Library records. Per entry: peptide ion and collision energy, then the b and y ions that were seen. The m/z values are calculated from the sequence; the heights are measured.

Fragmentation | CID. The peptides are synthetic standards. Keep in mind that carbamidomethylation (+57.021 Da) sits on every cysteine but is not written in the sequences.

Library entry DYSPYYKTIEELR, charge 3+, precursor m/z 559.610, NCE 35
[175.119,3] <y(1)>;[209.126,1] <y(3)++>;[279.098,25] <b(2)>;[288.203,4] <y(2)>;
[330.190,2] <y(5)++>;[366.130,19] <b(3)>;[380.714,1] <y(6)++>;[417.246,5] <y(3)>;
[444.761,3] <y(7)++>;[459.206,2] <b(7)++>;[463.182,2] <b(4)>;[509.729,4] <b(8)++>;
[526.293,7] <y(8)++>;[546.288,26] <y(4)>;[566.271,2] <b(9)++>;[607.824,5] <y(9)++>;
[626.246,3] <b(5)>;[630.793,4] <b(10)++>;[656.351,72] <y(10)++>;[659.372,5] <y(5)>;
[695.314,4] <b(11)++>;[699.867,100] <y(11)++>;[751.856,3] <b(12)++>;[760.420,3] <y(6)>;
[781.398,2] <y(12)++>;[789.309,2] <b(6)>;[888.515,1] <y(7)>;[917.404,1] <b(7)>;
[1018.452,1] <b(8)>;[1051.578,1] <y(8)>;[1131.536,1] <b(9)>;[1214.642,1] <y(9)>;
[1398.726,1] <y(11)>

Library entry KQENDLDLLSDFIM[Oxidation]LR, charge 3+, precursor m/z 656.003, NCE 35
[218.123,1] <y(3)++>;[257.161,1] <b(2)>;[274.665,1] <y(4)++>;[288.203,9] <y(2)>;
[308.140,1] <b(5)++>;[348.199,5] <y(5)++>;[386.203,1] <b(3)>;[405.713,1] <y(6)++>;
[422.196,4] <b(7)++>;[435.238,45] <y(3)>;[449.229,14] <y(7)++>;[478.738,15] <b(8)++>;
[500.246,1] <b(4)>;[505.771,15] <y(8)++>;[535.280,35] <b(9)++>;[548.323,60] <y(4)>;
[562.313,5] <y(9)++>;[578.796,38] <b(10)++>;[615.273,3] <b(5)>;[619.826,3] <y(10)++>;
[636.309,44] <b(11)++>;[676.368,1] <y(11)++>;[695.391,43] <y(5)>;[709.844,29] <b(12)++>;
[728.357,5] <b(6)>;[733.882,1] <y(12)++>;[766.386,41] <b(13)++>;[810.418,45] <y(6)>;
[839.903,18] <b(14)++>;[843.384,23] <b(7)>;[855.424,1] <y(14)++>;[896.445,31] <b(15)++>;
[897.450,100] <y(7)>;[919.454,1] <y(15)++>;[956.468,45] <b(8)>;[1010.534,11] <y(8)>;
[1069.552,13] <b(9)>;[1123.618,1] <y(9)>;[1156.584,1] <b(10)>;[1238.645,1] <y(10)>;
[1271.611,3] <b(11)>;[1418.680,1] <b(12)>;[1531.764,1] <b(13)>

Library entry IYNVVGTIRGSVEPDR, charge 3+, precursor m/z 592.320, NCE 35
[175.119,3] <y(1)>;[194.103,1] <y(3)++>;[277.155,11] <b(2)>;[290.146,1] <y(2)>;
[308.158,1] <y(5)++>;[380.185,1] <y(7)++>;[387.199,5] <y(3)>;[391.198,11] <b(3)>;
[458.236,3] <y(8)++>;[490.266,22] <b(4)>;[508.798,9] <b(9)++>;[514.778,4] <y(9)++>;
[516.241,6] <y(4)>;[537.309,3] <b(10)++>;[565.302,15] <y(10)++>;[580.825,15] <b(11)++>;
[615.310,2] <y(5)>;[630.359,2] <b(12)++>;[643.347,68] <y(12)++>;[646.356,4] <b(6)>;
[692.881,19] <y(13)++>;[694.880,2] <b(13)++>;[702.342,3] <y(6)>;[747.404,2] <b(7)>;
[749.902,100] <y(14)++>;[759.363,9] <y(7)>;[831.434,14] <y(15)++>;[860.488,1] <b(8)>;
[915.464,1] <y(8)>;[1016.589,1] <b(9)>;[1028.548,1] <y(9)>;[1160.642,1] <b(11)>;
[1259.711,1] <b(12)>

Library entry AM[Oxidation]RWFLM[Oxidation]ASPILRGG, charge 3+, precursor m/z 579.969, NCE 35
[188.094,1] <b(3)++>;[219.080,1] <b(2)>;[258.169,1] <y(5)++>;[281.134,1] <b(4)++>;
[289.162,3] <y(3)>;[306.695,13] <y(6)++>;[350.211,2] <y(7)++>;[354.668,2] <b(5)++>;
[375.181,2] <b(3)>;[402.246,7] <y(4)>;[411.210,5] <b(6)++>;[459.247,7] <y(9)++>;
[484.728,23] <b(7)++>;[515.330,16] <y(5)>;[515.789,16] <y(10)++>;[520.246,22] <b(8)++>;
[561.260,5] <b(4)>;[563.762,100] <b(9)++>;[589.324,1] <y(11)++>;[612.289,79] <b(10)++>;
[612.383,79] <y(6)>;[668.831,2] <b(11)++>;[682.363,3] <y(12)++>;[699.415,9] <y(7)>;
[708.329,3] <b(5)>;[725.373,5] <b(12)++>;[760.414,8] <y(13)++>;[770.452,12] <y(8)>;
[803.423,1] <b(13)++>;[821.413,6] <b(6)>;[831.934,2] <b(14)++>;[917.487,3] <y(9)>;
[968.448,3] <b(7)>;[1030.571,1] <y(10)>;[1039.485,1] <b(8)>;[1126.517,4] <b(9)>

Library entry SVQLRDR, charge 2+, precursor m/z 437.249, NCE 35
[175.119,23] <y(1)>;[187.108,17] <b(2)>;[280.169,4] <y(4)++>;[290.146,2] <y(2)>;
[292.679,1] <b(5)++>;[315.166,8] <b(3)>;[344.198,3] <y(5)++>;[350.193,1] <b(6)++>;
[393.733,3] <y(6)++>;[428.250,79] <b(4)>;[446.247,100] <y(3)>;[559.331,3] <y(4)>;
[584.352,3] <b(5)>;[687.390,2] <y(5)>;[699.378,26] <b(6)>;[786.458,1] <y(6)>

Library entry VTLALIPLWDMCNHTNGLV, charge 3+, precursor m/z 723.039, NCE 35
[231.170,1] <y(2)>;[288.192,1] <y(3)>;[314.207,4] <b(3)>;[377.696,1] <y(7)++>;
[385.245,25] <b(4)>;[402.235,1] <y(4)>;[498.329,26] <b(5)>;[503.282,2] <y(5)>;
[523.231,2] <y(9)++>;[611.413,47] <b(6)>;[673.784,6] <y(11)++>;[708.465,11] <b(7)>;
[754.384,2] <y(7)>;[778.853,13] <y(13)++>;[821.549,6] <b(8)>;[832.918,3] <b(14)++>;
[883.442,100] <b(15)++>;[891.937,46] <y(15)++>;[914.415,3] <y(8)>;[927.456,45] <y(16)++>;
[940.463,6] <b(16)++>;[1007.629,9] <b(9)>;[1025.516,25] <b(18)++>;[1034.521,9] <y(18)++>;
[1045.455,1] <y(9)>;[1122.656,4] <b(10)>;[1253.696,1] <b(11)>;[1346.562,1] <y(11)>;
[1459.646,1] <y(12)>;[1556.698,1] <y(13)>

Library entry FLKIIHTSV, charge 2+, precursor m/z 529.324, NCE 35
[205.118,11] <y(2)>;[222.116,1] <y(4)++>;[261.160,28] <b(2)>;[306.166,18] <y(3)>;
[308.215,1] <b(5)++>;[376.745,15] <b(6)++>;[389.255,12] <b(3)>;[399.248,55] <y(7)++>;
[427.268,61] <b(7)++>;[443.225,58] <y(4)>;[455.790,9] <y(8)++>;[470.784,100] <b(8)++>;
[502.339,44] <b(4)>;[556.309,22] <y(5)>;[615.423,44] <b(5)>;[669.393,48] <y(6)>;
[752.482,54] <b(6)>;[797.488,79] <y(7)>;[853.529,21] <b(7)>;[910.572,2] <y(8)>;
[940.561,3] <b(8)>

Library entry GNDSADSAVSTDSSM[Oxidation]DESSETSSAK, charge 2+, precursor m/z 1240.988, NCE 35
[392.214,2] <y(4)>;[445.168,1] <b(5)>;[493.262,5] <y(5)>;[560.195,4] <b(6)>;
[622.304,3] <y(6)>;[647.227,1] <b(7)>;[709.336,4] <y(7)>;[718.264,5] <b(8)>;
[789.310,1] <y(15)++>;[796.368,8] <y(8)>;[817.332,13] <b(9)>;[832.826,1] <y(16)++>;
[882.360,1] <y(17)++>;[904.364,2] <b(10)>;[925.411,7] <y(9)>;[961.394,1] <y(19)++>;
[1005.412,4] <b(11)>;[1018.908,1] <y(20)++>;[1040.438,9] <y(10)>;[1054.426,1] <y(21)++>;
[1097.942,4] <y(22)++>;[1120.439,5] <b(12)>;[1155.456,1] <y(23)++>;[1187.473,7] <y(11)>;
[1207.471,3] <b(13)>;[1274.505,9] <y(12)>;[1294.503,2] <b(14)>;[1361.537,17] <y(13)>;
[1441.538,1] <b(15)>;[1476.564,26] <y(14)>;[1556.565,5] <b(16)>;[1577.612,18] <y(15)>;
[1664.644,100] <y(16)>;[1685.608,5] <b(17)>;[1763.712,20] <y(17)>;[1772.640,3] <b(18)>;
[1834.750,7] <y(18)>;[1859.672,1] <b(19)>;[1921.781,15] <y(19)>;[1988.715,2] <b(20)>

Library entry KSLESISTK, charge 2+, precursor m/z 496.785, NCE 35
[147.113,3] <y(1)>;[216.134,4] <b(2)>;[248.160,6] <y(2)>;[268.158,1] <y(5)++>;
[273.150,1] <b(5)++>;[329.218,2] <b(3)>;[329.692,2] <b(6)++>;[332.679,1] <y(6)++>;
[335.193,15] <y(3)>;[389.221,1] <y(7)++>;[448.277,12] <y(4)>;[458.261,6] <b(4)>;
[535.309,17] <y(5)>;[545.293,2] <b(5)>;[658.377,10] <b(6)>;[664.351,12] <y(6)>;
[745.409,10] <b(7)>;[777.435,26] <y(7)>;[846.457,19] <b(8)>;[864.467,100] <y(8)>

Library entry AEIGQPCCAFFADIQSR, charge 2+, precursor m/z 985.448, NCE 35
[314.171,2] <b(3)>;[371.193,2] <b(4)>;[390.210,8] <y(3)>;[492.251,1] <y(8)++>;
[499.251,12] <b(5)>;[503.294,17] <y(4)>;[527.769,1] <y(9)++>;[596.304,1] <b(6)>;
[618.321,18] <y(5)>;[687.800,1] <y(11)++>;[689.358,17] <y(6)>;[736.326,47] <y(12)++>;
[756.334,2] <b(7)>;[800.356,5] <y(13)++>;[828.867,14] <y(14)++>;[836.426,27] <y(7)>;
[916.365,3] <b(8)>;[983.495,1] <y(8)>;[987.402,1] <b(9)>;[1054.532,9] <y(9)>;
[1134.471,10] <b(10)>;[1214.562,8] <y(10)>;[1281.539,6] <b(11)>;[1352.576,6] <b(12)>;
[1374.593,3] <y(11)>;[1467.603,5] <b(13)>;[1471.646,100] <y(12)>;[1580.687,4] <b(14)>;
[1599.704,1] <y(13)>;[1656.726,2] <y(14)>;[1708.746,2] <b(15)>;[1769.810,1] <y(15)>;
[1795.778,1] <b(16)>